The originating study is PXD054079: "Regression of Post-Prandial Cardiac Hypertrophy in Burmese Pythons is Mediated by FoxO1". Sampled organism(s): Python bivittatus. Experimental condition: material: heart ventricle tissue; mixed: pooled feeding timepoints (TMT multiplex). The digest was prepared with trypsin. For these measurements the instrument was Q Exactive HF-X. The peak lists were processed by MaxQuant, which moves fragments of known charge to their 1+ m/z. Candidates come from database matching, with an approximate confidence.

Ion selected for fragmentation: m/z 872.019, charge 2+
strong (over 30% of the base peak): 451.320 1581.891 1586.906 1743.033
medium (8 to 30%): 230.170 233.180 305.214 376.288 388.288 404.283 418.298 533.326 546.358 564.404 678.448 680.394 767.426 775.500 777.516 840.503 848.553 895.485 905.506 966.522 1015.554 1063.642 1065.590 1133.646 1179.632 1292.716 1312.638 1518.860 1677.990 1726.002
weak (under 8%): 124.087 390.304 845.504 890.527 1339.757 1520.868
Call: (+304.21)-VEFSQAVNLK(+304.21)
P(correct): 0.99
Monoisotopic mass: 1742.0224 Da
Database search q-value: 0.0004
Species: Python bivittatus
Peak labels: p = 1743.033, y1 = 451.320, tag ion = 305.214, b1 = 404.283, y3 = 678.448, b6 = 966.522, b7 = 1065.590, b2 = 533.326, b8 = 1179.632, y2 = 564.404, b5 = 895.485, a1 = 376.288, y4 = 777.516, b9 = 1292.716, b3 = 680.394, y5 = 848.553, y7 = 1063.642, b4 = 767.426, y9 = 1339.757